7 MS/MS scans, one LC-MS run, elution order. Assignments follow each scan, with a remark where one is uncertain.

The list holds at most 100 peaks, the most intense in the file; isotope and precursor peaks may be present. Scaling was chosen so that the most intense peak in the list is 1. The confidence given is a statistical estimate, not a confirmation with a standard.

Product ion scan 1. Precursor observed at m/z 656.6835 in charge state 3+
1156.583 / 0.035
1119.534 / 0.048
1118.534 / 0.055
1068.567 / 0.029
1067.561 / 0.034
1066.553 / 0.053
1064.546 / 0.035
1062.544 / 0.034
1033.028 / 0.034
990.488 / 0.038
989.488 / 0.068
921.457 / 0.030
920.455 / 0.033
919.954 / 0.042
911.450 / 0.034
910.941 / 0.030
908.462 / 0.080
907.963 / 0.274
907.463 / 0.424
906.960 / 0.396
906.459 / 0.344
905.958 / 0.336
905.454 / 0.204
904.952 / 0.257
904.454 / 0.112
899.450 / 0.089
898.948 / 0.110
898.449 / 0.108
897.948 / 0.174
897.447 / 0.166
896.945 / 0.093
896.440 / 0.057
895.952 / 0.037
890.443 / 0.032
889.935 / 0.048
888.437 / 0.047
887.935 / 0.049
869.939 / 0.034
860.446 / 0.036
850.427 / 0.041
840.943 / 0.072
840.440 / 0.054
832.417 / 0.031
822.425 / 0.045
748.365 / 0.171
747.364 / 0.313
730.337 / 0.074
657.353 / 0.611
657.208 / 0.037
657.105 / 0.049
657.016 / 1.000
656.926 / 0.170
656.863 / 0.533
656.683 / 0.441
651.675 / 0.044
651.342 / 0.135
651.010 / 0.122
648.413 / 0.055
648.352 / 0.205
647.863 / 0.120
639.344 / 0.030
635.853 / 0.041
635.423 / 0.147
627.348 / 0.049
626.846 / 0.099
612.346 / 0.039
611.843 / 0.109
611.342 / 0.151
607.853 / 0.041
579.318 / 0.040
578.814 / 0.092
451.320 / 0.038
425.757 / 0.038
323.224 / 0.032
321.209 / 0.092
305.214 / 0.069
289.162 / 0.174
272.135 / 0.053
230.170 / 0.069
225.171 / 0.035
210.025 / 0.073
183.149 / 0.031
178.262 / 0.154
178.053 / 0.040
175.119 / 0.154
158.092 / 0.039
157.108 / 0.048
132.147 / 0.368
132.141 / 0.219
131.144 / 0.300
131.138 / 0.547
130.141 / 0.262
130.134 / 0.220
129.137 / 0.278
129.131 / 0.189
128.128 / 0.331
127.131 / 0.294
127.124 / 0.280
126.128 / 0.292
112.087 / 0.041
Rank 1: RLSSTSDIEEK(+304.21)ENR - 0.99
Modified residues: a TMTpro tag on K11
Explained peaks: 112.087 = imm. R-NH3, 126.128 = reporter ion, 127.124 = reporter ion, 127.131 = reporter ion, 128.128 = reporter ion, 129.131 = reporter ion, 129.137 = reporter ion, 130.134 = reporter ion, 130.141 = reporter ion, 131.138 = reporter ion, 131.144 = reporter ion, 132.141 = reporter ion, 132.147 = reporter ion, 157.108 = y1-H2O, 158.092 = y1-NH3, 175.119 = y1, 272.135 = y2-NH3, 289.162 = y2, 305.214 = cleaved tag, 425.757 = y4++, 611.342 = y7++, 611.843 = y7++ 13C, 612.346 = y7++ 13C2, 651.010 = precursor-NH3+++, 651.342 = precursor-NH3+++ 13C, 651.675 = precursor-NH3+++ 13C2, 656.683 = precursor+++, 657.016 = precursor+++ 13C, 657.353 = precursor+++ 13C2, 730.337 = b7-NH3, 747.364 = b7, 748.365 = b7 13C, 840.440 = b12++, 840.943 = b12++ 13C, 860.446 = b8, 989.488 = b9, 990.488 = b9 13C, 1118.534 = b10, 1119.534 = b10 13C

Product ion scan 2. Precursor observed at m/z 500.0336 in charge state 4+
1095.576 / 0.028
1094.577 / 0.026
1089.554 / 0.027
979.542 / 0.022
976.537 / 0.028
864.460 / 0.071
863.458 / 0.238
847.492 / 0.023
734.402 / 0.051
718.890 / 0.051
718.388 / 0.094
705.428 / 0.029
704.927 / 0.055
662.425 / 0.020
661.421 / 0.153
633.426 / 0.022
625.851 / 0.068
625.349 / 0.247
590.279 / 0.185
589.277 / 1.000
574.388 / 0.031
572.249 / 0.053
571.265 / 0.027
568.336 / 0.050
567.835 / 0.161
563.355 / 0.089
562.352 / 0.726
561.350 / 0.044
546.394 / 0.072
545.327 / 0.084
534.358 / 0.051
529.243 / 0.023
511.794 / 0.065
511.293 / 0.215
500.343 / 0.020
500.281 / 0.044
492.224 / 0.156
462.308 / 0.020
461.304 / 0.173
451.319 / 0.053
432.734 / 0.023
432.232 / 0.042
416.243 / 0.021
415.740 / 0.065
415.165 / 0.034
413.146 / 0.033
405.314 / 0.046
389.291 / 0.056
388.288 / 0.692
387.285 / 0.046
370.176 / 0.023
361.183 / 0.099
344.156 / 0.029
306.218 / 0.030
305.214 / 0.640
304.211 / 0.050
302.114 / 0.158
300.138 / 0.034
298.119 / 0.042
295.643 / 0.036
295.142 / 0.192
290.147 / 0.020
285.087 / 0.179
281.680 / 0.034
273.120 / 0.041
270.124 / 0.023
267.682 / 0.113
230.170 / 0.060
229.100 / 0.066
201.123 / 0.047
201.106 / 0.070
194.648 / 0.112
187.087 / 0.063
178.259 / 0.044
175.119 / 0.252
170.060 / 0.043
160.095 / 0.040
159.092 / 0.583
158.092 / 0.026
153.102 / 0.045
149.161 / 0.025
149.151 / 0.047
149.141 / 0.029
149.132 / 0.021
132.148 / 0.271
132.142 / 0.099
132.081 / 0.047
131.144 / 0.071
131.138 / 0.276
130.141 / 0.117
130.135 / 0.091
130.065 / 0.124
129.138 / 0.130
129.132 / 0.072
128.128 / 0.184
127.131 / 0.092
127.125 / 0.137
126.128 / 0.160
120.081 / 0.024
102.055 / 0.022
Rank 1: K(+304.21)EWDLK(+304.21)PMADR - 0.95
Modified residues: a TMTpro tag on K1 and a TMTpro tag on K6
Explained peaks: 102.055 = imm. E, 126.128 = reporter ion, 127.125 = reporter ion, 127.131 = reporter ion, 128.128 = reporter ion, 129.132 = reporter ion, 129.138 = reporter ion, 130.135 = reporter ion, 130.141 = reporter ion, 131.138 = reporter ion, 131.144 = reporter ion, 132.142 = reporter ion, 132.148 = reporter ion, 158.092 = y1-NH3, 159.092 = imm. W, 160.095 = imm. W 13C, 175.119 = y1, 201.106 = PM-CO internal, 229.100 = PM internal, 273.120 = y2-NH3, 281.680 = b2++, 290.147 = y2, 295.142 = y5++, 295.643 = y5++ 13C, 300.138 = PMA internal, 302.114 = WD internal, 305.214 = cleaved tag, 306.218 = cleaved tag 13C, 344.156 = y3-NH3, 361.183 = y3, 405.314 = a1, 415.165 = PMAD internal, 432.232 = b4++, 432.734 = b4++ 13C, 492.224 = y4, 511.293 = y6++, 511.794 = y6++ 13C, 534.358 = a2, 545.327 = b2-NH3, 546.394 = LK(+304.21) internal, 562.352 = b2, 563.355 = b2 13C, 567.835 = y7++, 568.336 = y7++ 13C, 571.265 = y5-H2O, 572.249 = y5-NH3, 589.277 = y5, 590.279 = y5 13C, 625.349 = y8++, 625.851 = y8++ 13C, 661.421 = DLK(+304.21) internal, 662.425 = DLK(+304.21) internal 13C, 704.927 = b6++, 705.428 = b6++ 13C, 718.388 = y9++, 718.890 = y9++ 13C, 863.458 = b4, 864.460 = b4 13C, 976.537 = b5

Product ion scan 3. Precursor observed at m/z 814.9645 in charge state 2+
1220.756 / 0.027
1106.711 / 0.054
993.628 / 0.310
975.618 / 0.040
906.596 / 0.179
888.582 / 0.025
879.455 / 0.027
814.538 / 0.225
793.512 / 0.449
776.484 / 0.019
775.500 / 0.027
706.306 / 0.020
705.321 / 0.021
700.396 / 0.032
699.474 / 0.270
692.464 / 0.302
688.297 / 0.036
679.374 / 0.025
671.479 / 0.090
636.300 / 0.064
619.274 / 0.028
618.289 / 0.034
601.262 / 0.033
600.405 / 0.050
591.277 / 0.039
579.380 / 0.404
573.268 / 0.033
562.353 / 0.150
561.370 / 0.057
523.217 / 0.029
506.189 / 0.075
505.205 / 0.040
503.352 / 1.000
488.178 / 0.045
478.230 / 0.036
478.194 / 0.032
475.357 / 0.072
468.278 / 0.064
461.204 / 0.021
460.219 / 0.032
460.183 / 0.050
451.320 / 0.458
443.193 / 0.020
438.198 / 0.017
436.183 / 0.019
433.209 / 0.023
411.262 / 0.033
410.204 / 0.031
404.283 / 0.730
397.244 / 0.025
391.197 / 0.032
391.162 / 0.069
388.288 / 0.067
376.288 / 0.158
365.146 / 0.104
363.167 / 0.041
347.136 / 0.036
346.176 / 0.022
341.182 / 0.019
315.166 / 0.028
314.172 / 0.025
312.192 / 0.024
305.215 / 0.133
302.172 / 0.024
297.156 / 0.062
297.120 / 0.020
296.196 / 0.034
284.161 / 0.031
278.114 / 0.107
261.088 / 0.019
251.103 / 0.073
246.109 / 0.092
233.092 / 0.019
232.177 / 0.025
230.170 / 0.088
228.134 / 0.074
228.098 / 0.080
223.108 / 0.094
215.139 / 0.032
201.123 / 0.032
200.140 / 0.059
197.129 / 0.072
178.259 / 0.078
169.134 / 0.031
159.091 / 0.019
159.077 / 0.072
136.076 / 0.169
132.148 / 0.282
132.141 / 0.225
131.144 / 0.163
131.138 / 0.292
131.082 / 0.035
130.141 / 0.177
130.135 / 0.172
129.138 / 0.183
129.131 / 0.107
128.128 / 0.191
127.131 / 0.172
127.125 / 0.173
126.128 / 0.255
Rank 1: SASYNLSLTLQK(+304.21) - 0.99
Modified residues: a TMTpro tag on K12
Explained peaks: 126.128 = reporter ion, 127.125 = reporter ion, 127.131 = reporter ion, 128.128 = reporter ion, 129.131 = reporter ion, 129.138 = reporter ion, 130.135 = reporter ion, 130.141 = reporter ion, 131.138 = reporter ion, 131.144 = reporter ion, 132.141 = reporter ion, 132.148 = reporter ion, 136.076 = imm. Y, 159.077 = b2, 197.129 = LT-H2O internal, 200.140 = NL-CO internal, 201.123 = LS internal, 215.139 = LT internal, 223.108 = SY-CO internal, 228.098 = b3-H2O, 228.134 = NL internal, 233.092 = SY-H2O internal, 246.109 = b3, 251.103 = SY internal, 278.114 = YN internal, 284.161 = SLT-H2O internal, 297.156 = NLS-H2O internal, 302.172 = SLT internal, 305.215 = cleaved tag, 315.166 = NLS internal, 347.136 = SYN-H2O internal, 365.146 = SYN internal, 391.162 = b4-H2O, 391.197 = YNL internal, 436.183 = ASYN internal, 451.320 = y1, 478.230 = SYNL internal, 505.205 = b5-H2O, 506.189 = b5-NH3, 523.217 = b5, 561.370 = y2-H2O, 562.353 = y2-NH3, 579.380 = y2, 618.289 = b6-H2O, 619.274 = b6-NH3, 636.300 = b6, 692.464 = y3, 705.321 = b7-H2O, 706.306 = b7-NH3, 775.500 = y4-H2O, 776.484 = y4-NH3, 793.512 = y4, 888.582 = y5-H2O, 906.596 = y5, 975.618 = y6-H2O, 993.628 = y6, 1106.711 = y7, 1220.756 = y8

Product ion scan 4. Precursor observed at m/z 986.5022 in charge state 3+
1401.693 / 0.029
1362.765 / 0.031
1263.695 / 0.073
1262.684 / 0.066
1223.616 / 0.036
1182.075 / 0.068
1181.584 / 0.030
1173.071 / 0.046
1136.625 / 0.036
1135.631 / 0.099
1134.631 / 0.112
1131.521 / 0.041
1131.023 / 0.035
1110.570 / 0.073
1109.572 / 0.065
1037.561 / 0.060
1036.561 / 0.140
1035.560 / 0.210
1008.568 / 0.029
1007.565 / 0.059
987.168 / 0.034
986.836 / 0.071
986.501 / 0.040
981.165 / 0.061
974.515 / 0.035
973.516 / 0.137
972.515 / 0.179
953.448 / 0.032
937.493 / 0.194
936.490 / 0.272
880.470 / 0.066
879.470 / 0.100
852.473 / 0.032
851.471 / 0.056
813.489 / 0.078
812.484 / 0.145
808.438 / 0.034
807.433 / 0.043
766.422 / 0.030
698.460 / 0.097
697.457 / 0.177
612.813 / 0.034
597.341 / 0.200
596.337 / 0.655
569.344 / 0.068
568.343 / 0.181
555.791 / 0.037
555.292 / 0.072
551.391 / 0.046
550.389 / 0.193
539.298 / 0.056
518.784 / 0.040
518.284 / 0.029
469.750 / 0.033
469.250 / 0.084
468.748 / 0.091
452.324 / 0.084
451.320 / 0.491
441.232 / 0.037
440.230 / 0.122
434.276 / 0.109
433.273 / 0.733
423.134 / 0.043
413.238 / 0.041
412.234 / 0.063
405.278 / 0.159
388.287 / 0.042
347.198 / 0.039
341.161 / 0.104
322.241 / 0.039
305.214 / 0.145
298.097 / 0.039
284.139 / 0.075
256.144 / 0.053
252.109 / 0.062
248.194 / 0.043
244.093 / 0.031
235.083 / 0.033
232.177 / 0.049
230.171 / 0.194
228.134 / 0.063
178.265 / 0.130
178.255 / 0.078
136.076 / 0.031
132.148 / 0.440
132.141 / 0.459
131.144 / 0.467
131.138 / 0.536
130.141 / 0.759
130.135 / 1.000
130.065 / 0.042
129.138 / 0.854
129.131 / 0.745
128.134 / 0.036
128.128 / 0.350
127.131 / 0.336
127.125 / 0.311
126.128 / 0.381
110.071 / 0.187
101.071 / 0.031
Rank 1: (+304.21)-QYPWGVVQVEN(+0.98)ENHC(+57.02)DFVK(+304.21) - 0.85 / (+304.21)-QYPWGVVQVENEN(+0.98)HC(+57.02)DFVK(+304.21) - 0.10
The peaks do not settle the modification site.
Modified residues: a TMTpro tag on the N-terminus, deamidation on N11, carbamidomethylation on C15 and a TMTpro tag on K19
Explained peaks, assuming the first: 101.071 = imm. Q, 110.071 = imm. H, 126.128 = reporter ion, 127.125 = reporter ion, 127.131 = reporter ion, 128.128 = reporter ion, 128.134 = reporter ion, 129.131 = reporter ion, 129.138 = reporter ion, 130.135 = reporter ion, 130.141 = reporter ion, 131.138 = reporter ion, 131.144 = reporter ion, 132.141 = reporter ion, 132.148 = reporter ion, 136.076 = imm. Y, 228.134 = VQ internal, 244.093 = EN internal, 252.109 = NH internal, 256.144 = PW-CO internal, 284.139 = PW internal, 298.097 = HC(+57.02) internal, 305.214 = cleaved tag, 341.161 = PWG internal, 405.278 = a1, 423.134 = C(+57.02)DF internal, 433.273 = b1, 434.276 = b1 13C, 440.230 = PWGV internal, 441.232 = PWGV internal 13C, 451.320 = y1, 452.324 = y1 13C, 539.298 = PWGVV internal, 550.389 = y2, 551.391 = y2 13C, 555.292 = y6++, 555.791 = y6++ 13C, 568.343 = a2, 569.344 = a2 13C, 596.337 = b2, 597.341 = b2 13C, 697.457 = y3, 698.460 = y3 13C, 812.484 = y4, 813.489 = y4 13C, 851.471 = a4, 852.473 = a4 13C, 879.470 = b4, 880.470 = b4 13C, 936.490 = b5, 937.493 = b5 13C, 953.448 = y13-NH3++, 972.515 = y5, 973.516 = y5 13C, 974.515 = y5 13C2, 986.501 = precursor+++, 986.836 = precursor+++ 13C, 987.168 = precursor+++ 13C2, 1007.565 = a6, 1008.568 = a6 13C, 1035.560 = b6, 1036.561 = b6 13C, 1037.561 = b6 13C2, 1109.572 = y6, 1110.570 = y6 13C, 1131.023 = b16++, 1131.521 = b16++ 13C, 1134.631 = b7, 1135.631 = b7 13C, 1136.625 = b7 13C2, 1173.071 = y17-NH3++, 1181.584 = y17++, 1223.616 = y7, 1262.684 = b8, 1263.695 = b8 13C

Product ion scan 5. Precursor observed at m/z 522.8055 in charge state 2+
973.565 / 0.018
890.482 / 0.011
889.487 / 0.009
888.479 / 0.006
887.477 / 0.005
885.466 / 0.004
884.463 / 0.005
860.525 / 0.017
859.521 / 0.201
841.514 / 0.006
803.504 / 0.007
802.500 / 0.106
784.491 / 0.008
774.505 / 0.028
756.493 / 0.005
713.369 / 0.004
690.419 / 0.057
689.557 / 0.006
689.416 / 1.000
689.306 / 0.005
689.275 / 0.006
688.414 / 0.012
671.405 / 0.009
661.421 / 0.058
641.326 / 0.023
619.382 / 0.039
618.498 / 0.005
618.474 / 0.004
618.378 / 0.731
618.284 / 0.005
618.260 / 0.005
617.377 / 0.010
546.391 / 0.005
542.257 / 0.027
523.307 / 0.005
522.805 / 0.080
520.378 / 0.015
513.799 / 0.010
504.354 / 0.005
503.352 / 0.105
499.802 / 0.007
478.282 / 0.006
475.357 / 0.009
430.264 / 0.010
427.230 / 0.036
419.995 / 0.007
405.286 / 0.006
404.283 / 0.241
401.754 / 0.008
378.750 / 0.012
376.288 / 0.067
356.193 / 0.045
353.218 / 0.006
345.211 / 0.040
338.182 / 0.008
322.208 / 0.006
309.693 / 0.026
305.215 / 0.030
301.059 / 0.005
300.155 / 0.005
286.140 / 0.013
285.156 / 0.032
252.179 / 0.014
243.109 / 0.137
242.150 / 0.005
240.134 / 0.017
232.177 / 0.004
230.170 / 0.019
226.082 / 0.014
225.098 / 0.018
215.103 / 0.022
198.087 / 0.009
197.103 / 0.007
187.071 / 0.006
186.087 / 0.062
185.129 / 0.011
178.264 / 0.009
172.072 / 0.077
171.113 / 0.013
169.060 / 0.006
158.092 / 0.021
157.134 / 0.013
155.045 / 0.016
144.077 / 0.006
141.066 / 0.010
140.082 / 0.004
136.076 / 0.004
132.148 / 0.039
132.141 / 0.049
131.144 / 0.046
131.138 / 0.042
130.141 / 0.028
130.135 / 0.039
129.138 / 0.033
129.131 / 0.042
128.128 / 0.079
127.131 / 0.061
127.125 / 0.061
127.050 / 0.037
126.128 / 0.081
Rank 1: ANVAHTK(+304.21) - 0.65 / anything else - 0.35
Explained peaks: 126.128 = reporter ion, 127.125 = reporter ion, 127.131 = reporter ion, 128.128 = reporter ion, 129.131 = reporter ion, 129.138 = reporter ion, 130.135 = reporter ion, 130.141 = reporter ion, 131.138 = reporter ion, 131.144 = reporter ion, 132.141 = reporter ion, 132.148 = reporter ion, 158.092 = a2, 169.060 = b2-NH3, 171.113 = VA internal, 186.087 = b2, 285.156 = b3, 305.215 = cleaved tag, 338.182 = b4-H2O, 356.193 = b4, 430.264 = y5++, 478.282 = y6-H2O++, 513.799 = precursor-H2O++, 522.805 = precursor++, 523.307 = precursor++ 13C, 671.405 = y3-H2O, 689.416 = y3, 690.419 = y3 13C, 841.514 = y5-H2O, 859.521 = y5, 860.525 = y5 13C, 973.565 = y6

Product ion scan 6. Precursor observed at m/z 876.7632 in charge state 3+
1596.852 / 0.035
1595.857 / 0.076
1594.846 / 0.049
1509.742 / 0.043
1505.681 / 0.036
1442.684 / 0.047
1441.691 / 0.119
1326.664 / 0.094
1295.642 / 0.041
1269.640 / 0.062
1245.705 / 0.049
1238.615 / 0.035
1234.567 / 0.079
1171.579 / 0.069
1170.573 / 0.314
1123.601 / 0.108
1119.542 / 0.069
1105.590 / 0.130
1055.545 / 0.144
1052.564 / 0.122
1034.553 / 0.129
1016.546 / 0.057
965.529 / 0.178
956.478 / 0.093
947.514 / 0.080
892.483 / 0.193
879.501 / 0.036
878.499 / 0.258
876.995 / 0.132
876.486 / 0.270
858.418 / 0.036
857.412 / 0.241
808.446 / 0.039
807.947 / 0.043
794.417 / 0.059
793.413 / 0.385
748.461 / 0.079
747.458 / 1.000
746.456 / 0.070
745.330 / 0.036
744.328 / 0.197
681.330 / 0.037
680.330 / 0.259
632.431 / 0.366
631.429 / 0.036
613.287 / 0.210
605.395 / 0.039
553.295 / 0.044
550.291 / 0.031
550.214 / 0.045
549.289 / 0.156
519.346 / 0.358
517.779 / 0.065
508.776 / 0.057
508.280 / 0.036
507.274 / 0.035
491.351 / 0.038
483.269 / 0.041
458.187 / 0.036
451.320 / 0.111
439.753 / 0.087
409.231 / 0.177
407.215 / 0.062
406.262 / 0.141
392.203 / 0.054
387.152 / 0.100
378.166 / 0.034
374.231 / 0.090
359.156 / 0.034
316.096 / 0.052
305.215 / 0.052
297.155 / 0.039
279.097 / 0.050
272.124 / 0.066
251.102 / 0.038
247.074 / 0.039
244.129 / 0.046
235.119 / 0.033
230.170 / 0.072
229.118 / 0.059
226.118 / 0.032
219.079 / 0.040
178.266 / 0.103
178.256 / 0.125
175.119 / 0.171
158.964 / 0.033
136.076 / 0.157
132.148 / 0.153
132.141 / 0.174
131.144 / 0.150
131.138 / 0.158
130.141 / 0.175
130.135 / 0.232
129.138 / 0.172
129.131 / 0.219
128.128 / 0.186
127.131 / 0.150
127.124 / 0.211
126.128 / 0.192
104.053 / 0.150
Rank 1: (+304.21)-TIIDMSSAN(+0.98)GVDYVIMGM(+15.99)PHR - 0.95
Modified residues: a TMTpro tag on the N-terminus, deamidation on N9 and oxidation on M18
Explained peaks: 104.053 = imm. M, 126.128 = reporter ion, 127.124 = reporter ion, 127.131 = reporter ion, 128.128 = reporter ion, 129.131 = reporter ion, 129.138 = reporter ion, 130.135 = reporter ion, 130.141 = reporter ion, 131.138 = reporter ion, 131.144 = reporter ion, 132.141 = reporter ion, 132.148 = reporter ion, 136.076 = imm. Y, 175.119 = y1, 219.079 = MS internal, 229.118 = ID internal, 235.119 = PH internal, 247.074 = DM internal, 251.102 = DY-CO internal, 272.124 = N(+0.98)GV internal, 279.097 = DY internal, 305.215 = cleaved tag, 378.166 = VDY internal, 387.152 = N(+0.98)GVD internal, 392.203 = y3-NH3, 406.262 = b1, 409.231 = y3, 491.351 = a2, 519.346 = b2, 549.289 = y5-CH4SO, 550.291 = y5-CH4SO 13C, 613.287 = y5, 632.431 = b3, 680.330 = y6-CH4SO, 681.330 = y6-CH4SO 13C, 744.328 = y6, 745.330 = y6 13C, 747.458 = b4, 748.461 = b4 13C, 793.413 = y7-CH4SO, 794.417 = y7-CH4SO 13C, 857.412 = y7, 858.418 = y7 13C, 878.499 = b5, 879.501 = b5 13C, 892.483 = y8-CH4SO, 947.514 = b6-H2O, 956.478 = y8, 965.529 = b6, 1034.553 = b7-H2O, 1052.564 = b7, 1055.545 = y9-CH4SO, 1105.590 = b8-H2O, 1119.542 = y9, 1123.601 = b8, 1170.573 = y10-CH4SO, 1171.579 = y10-CH4SO 13C, 1234.567 = y10, 1238.615 = b9, 1269.640 = y11-CH4SO, 1295.642 = b10, 1326.664 = y12-CH4SO, 1441.691 = y13-CH4SO, 1442.684 = y13-CH4SO 13C, 1505.681 = y13, 1509.742 = b12

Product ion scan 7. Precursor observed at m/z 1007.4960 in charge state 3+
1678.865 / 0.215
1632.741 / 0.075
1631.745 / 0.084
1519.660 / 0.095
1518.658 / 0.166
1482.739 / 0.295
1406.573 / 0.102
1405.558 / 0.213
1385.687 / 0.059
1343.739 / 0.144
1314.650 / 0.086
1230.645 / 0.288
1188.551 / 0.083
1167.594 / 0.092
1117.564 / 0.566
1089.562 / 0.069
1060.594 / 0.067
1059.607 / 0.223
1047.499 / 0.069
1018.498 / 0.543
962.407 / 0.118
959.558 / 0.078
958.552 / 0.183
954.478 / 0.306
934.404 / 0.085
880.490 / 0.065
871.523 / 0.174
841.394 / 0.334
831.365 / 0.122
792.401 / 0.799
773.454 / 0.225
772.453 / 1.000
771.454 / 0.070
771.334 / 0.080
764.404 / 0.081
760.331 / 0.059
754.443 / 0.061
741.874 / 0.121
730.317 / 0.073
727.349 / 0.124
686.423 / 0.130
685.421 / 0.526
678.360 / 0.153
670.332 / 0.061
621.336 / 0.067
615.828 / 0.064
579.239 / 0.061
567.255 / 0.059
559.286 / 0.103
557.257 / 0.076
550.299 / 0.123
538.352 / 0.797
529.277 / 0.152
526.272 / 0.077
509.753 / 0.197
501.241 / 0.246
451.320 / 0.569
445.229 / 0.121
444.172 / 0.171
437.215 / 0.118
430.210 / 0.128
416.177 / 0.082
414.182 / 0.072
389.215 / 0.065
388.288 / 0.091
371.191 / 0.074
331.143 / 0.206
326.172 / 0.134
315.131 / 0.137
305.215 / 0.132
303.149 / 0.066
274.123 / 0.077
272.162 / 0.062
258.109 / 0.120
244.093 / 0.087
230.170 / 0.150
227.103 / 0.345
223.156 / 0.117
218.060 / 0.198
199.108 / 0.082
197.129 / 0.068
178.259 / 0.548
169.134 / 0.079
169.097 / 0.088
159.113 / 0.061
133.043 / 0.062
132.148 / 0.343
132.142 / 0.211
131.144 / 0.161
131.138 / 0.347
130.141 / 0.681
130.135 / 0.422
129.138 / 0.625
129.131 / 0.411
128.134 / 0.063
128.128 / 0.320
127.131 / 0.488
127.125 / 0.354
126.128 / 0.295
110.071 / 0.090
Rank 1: ADQELMTYSHDNIIC(+57.02)GITSVSFSK(+304.21) - 0.99
Modified residues: carbamidomethylation on C15 and a TMTpro tag on K24
Explained peaks: 110.071 = imm. H, 126.128 = reporter ion, 127.125 = reporter ion, 127.131 = reporter ion, 128.128 = reporter ion, 128.134 = reporter ion, 129.131 = reporter ion, 129.138 = reporter ion, 130.135 = reporter ion, 130.141 = reporter ion, 131.138 = reporter ion, 131.144 = reporter ion, 132.142 = reporter ion, 132.148 = reporter ion, 133.043 = imm. C(cam), 272.162 = GIT internal, 305.215 = cleaved tag, 315.131 = b3, 331.143 = IC(+57.02)G internal, 371.191 = QEL internal, 416.177 = a4, 444.172 = b4, 451.320 = y1, 538.352 = y2, 557.257 = b5, 685.421 = y3, 686.423 = y3 13C, 754.443 = y4-H2O, 771.334 = b7-H2O, 772.453 = y4, 773.454 = y4 13C, 871.523 = y5, 934.404 = b8-H2O, 958.552 = y6, 959.558 = y6 13C, 1059.607 = y7, 1405.558 = b12, 1518.658 = b13, 1519.660 = b13 13C, 1631.745 = b14, 1632.741 = b14 13C

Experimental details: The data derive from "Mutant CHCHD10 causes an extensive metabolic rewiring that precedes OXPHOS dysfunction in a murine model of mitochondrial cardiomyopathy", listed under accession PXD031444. The sample analysed here came from Mus musculus. Sample conditions: material: heart. Protease: trypsin. The mass spectrometer used was Orbitrap Fusion Lumos, with HCD as the fragmentation method.